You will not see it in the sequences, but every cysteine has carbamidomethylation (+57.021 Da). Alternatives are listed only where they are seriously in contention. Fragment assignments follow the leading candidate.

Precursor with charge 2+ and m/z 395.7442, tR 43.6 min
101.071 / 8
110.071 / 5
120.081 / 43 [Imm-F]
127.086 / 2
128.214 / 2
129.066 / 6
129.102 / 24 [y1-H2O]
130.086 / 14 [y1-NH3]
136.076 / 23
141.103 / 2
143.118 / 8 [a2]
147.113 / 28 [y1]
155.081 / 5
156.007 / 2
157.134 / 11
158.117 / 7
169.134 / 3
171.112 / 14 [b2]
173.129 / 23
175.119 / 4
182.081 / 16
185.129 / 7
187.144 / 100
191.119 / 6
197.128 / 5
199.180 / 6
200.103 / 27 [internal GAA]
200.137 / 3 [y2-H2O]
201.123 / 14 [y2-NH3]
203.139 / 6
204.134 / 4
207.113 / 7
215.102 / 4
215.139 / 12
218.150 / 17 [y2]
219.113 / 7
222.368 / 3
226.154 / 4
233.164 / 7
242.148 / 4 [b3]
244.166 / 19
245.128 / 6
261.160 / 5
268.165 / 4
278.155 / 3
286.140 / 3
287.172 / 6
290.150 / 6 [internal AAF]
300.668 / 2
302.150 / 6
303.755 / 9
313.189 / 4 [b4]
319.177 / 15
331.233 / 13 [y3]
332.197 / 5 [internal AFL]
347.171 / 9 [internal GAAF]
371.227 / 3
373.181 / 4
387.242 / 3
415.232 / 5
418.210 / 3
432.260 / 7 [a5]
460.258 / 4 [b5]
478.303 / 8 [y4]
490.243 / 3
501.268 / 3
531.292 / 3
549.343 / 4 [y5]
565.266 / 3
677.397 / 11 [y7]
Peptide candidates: {"IGAAFLAK": 0.99}
Elemental formula: C38H63N9O9
Monoisotopic mass: 789.4749 Da
Residues whose order the peaks leave open: none

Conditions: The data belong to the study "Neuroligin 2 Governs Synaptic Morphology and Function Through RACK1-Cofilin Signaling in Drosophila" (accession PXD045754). Sample source (organism): Drosophila melanogaster. Digested with trypsin. The instrument was Q Exactive, and the fragmentation method was HCD.